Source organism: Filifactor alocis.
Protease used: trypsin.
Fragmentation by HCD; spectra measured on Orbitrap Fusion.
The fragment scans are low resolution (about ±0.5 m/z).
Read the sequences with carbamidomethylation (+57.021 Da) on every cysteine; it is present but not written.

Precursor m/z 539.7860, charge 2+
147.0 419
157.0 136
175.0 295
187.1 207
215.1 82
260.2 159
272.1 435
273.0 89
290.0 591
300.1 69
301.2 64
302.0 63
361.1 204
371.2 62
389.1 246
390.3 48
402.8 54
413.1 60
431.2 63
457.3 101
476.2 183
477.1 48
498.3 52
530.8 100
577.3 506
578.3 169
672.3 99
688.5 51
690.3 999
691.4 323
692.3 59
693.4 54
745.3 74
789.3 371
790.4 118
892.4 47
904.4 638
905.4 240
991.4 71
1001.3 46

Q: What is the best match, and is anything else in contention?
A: SSDVLTSELK (confidence 0.99)

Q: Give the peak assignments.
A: 260.2 (y2+), 476.2 (y4+), 577.3 (y5+), 690.3 (y6+), 789.3 (y7+), 904.4 (y8+), 991.4 (y9+), 175.0 (b2+), 290.0 (b3+), 157.0 (b2-H2O+), 272.1 (b3-H2O+), 361.1 (a4+), 147.0 (y1+ or a2+), 389.1 (b4+ or y3+), 672.3 (y6-H2O+ or b7-H2O+), 530.8 (p-H2O++), 477.1 (y4+ isotope), 578.3 (y5+ isotope), 691.4 (y6+ isotope), 790.4 (y7+ isotope), 905.4 (y8+ isotope)

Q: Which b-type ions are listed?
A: b2 and b3.

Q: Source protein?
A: Lipoprotein (HMPREF0389_00972, D6GQJ7), residues 78 to 87.

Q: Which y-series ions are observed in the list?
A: y2, y4, y5, y6, y7, y8 and y9.

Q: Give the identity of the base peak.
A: Peak m/z 690.3 -> y6+: the last 6 residues (LTSELK), charge 1+.